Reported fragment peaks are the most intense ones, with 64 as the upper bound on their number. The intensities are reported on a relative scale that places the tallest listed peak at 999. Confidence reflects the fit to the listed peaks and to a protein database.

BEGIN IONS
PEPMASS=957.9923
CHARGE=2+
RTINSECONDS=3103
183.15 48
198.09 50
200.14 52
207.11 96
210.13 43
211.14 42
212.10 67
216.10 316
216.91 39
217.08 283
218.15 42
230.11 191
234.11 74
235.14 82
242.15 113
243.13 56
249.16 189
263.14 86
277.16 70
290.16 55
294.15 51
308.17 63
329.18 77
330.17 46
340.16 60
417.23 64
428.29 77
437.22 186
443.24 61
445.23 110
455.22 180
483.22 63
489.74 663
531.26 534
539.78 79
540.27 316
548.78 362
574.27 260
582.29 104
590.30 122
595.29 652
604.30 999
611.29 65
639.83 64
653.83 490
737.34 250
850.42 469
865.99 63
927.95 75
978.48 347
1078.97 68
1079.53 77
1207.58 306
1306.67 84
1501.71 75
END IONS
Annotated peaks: 234.11 [y2 +QS], 308.17 [b3 +HGL], 445.23 [b4 +H], 574.27 [b5 +E], 737.34 [b6 +Y], 850.42 [b7 +L], 978.48 [b8 +Q], 489.74 [b8(2+)], 1079.53 [b9 +T], 540.27 [b9(2+)], 1207.58 [b10 +Q], 604.30 [b10(2+)], 1306.67 [b11 +V], 653.83 [b11(2+)], 216.10 [y2-H2O], 217.08 [y2-NH3], 329.18 [y3-H2O], 290.16 [b3-H2O], 531.26 [b9-H2O(2+)], 595.29 [b10-H2O(2+)], 212.10 [internal-QT-H2O], 230.11 [internal-QT], 235.14 [internal-VY-CO], 242.15 [internal-LQ], 249.16 [internal-YL-CO], 263.14 [internal-VY], 277.16 [internal-YL], 437.22 [internal-GLHE]
Candidate peptides:
* HGLHEYLQTQVVYLQS, high
PTMs: none | Precursor error: +3.4 ppm | Matched intensity: 78% | Bonds covered: 10 of 15 | Neutral mass: 1913.970 Da

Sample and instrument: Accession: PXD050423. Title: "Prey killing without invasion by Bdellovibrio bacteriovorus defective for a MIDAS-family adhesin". Sample conditions: organism: Escherichia coli prey with Bdellovibrio bacteriovorus predator; strain: B. bacteriovorus HD100 Δbd0875 on E. coli S17-1; material: empty bdelloplasts enriched by Percoll gradient; genotype: predator deletion of bd0875 (MIDAS adhesin). The protease here was trypsin. Spectra were recorded on Q Exactive using HCD fragmentation.